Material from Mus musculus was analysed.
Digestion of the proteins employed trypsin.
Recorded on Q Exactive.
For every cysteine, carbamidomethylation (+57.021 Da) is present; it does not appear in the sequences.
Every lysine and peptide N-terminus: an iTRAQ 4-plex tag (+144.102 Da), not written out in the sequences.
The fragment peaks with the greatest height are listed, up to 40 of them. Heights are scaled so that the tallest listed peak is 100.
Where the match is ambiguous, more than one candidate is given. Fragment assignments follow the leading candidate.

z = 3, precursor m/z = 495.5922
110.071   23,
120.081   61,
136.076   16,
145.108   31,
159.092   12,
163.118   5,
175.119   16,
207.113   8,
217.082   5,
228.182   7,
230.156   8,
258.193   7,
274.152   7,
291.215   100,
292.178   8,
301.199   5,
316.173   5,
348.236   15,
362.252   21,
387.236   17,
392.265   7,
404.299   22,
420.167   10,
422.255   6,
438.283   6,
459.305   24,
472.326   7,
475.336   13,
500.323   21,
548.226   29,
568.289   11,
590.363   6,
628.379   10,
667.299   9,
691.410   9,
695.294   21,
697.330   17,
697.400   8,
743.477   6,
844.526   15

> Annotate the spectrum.
120.081 -> imm(F) | 145.108 -> cleaved tag | 217.082 -> int. TD | 291.215 -> y1 | 404.299 -> y2 | 420.167 -> b2 | 475.336 -> y3 | 548.226 -> b3 | 590.363 -> y4 | 667.299 -> a4 | 691.410 -> y5 | 695.294 -> b4

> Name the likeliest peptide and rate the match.
CDQFVTDALK [secure, 99%]

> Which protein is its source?
Izumo sperm-egg fusion protein 1 (Izumo1, Q9D9J7), residues 25 to 34.

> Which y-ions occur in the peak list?
y1, y2, y3, y4 and y5.

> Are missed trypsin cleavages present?
No, none.

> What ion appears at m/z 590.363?
m/z 590.363 represents y4, namely the last 4 residues (DALK), charge 1+.